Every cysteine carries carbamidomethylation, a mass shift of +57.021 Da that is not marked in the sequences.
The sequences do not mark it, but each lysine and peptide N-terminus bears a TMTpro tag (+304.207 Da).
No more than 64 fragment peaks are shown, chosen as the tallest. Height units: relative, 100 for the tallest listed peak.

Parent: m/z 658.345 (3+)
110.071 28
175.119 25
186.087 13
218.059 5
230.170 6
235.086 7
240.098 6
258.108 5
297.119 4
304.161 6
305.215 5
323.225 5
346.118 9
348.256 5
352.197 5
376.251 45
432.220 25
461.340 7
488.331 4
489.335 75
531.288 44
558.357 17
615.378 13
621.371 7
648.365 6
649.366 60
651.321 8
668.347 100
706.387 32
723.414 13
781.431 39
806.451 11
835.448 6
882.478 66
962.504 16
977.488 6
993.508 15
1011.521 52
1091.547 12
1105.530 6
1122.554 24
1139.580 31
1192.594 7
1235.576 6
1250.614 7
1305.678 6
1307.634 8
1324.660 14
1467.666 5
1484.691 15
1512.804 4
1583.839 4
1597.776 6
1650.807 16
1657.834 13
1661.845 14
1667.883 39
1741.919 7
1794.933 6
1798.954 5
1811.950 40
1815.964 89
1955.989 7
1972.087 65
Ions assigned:
ion	m/z
y1	175.119
y2	304.161
y3	432.220
y4	531.288
y5	668.347
y6	781.431
y7	882.478
y8	1011.521
y9	1139.580
y11	1324.660
y12	1484.691
y13	1597.776
b1	376.251
b2	489.335
b3	649.366
b4	706.387
b6	962.504
b7	1091.547
b8	1192.594
b9	1305.678
y5-NH3	651.321
y8-H2O	993.508
y9-NH3	1122.554
y10-NH3	1250.614
y11-NH3	1307.634
y12-NH3	1467.666
a1	348.256
a2	461.340
a3	621.371
int(GQ)	186.087
int(CG)	218.059
int(QE-H2O)	240.098
int(QE)	258.108
int(CGQ)	346.118
int(TLH)	352.197
imm H	110.071
whole tag	305.215
Shortlist: {"AICGQQETLHVQER": "very high"}
Elemental formula: C76[13C]7H138N24[15N]2O27S
Theoretical neutral mass: 1972.0121 Da
Explained intensity: 67%
Bond coverage: 13 of 13
Protein: Mitochondrial adenyl nucleotide antiporter SLC25A23 (Slc25a23, M0R4V4)
Species: Rattus norvegicus
Observed mass: 1972.013 Da
Residues the ladder does not order: none

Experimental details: The sample under study is from Rattus norvegicus. Sample conditions: material: hippocampus; time: young adult (8 weeks old at start); tmt mix: ethanol gavage and water gavage rats; fraction: 17. The digesting enzyme was trypsin. Source instrument: Q Exactive HF.